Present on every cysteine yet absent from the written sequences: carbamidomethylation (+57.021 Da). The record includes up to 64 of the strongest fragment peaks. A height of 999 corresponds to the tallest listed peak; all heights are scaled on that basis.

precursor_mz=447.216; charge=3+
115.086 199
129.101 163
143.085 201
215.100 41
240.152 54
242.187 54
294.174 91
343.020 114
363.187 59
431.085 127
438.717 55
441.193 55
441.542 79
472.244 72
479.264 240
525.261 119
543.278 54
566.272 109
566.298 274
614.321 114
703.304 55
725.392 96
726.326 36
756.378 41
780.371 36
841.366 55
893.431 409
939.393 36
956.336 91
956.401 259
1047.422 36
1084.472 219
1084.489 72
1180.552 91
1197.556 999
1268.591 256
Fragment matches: y4 (479.264) | y5 (566.298) | y6 (726.326) | y7 (841.366) | y9 (1084.472) | y10 (1197.556) | y11 (1268.591) | b6 (614.321) | y10-NH3 (1180.552) | a2 (115.086) | p-NH3^3 (441.542) | LK internal (242.187) | LKDD internal (472.244)
Interpretation: AALKDDCSGQFK [99%]
PTMs: only the fixed ones | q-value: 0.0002 | Protein's organism: Fasciola hepatica | Observed mass: 1338.626 Da

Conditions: The origin of the sample is Fasciola hepatica. Sample details: material: extracellular vesicles from excretory-secretory products; time: adult stage, 5 h culture; extract: gravity flow dialysis isolation. Proteins were digested with trypsin.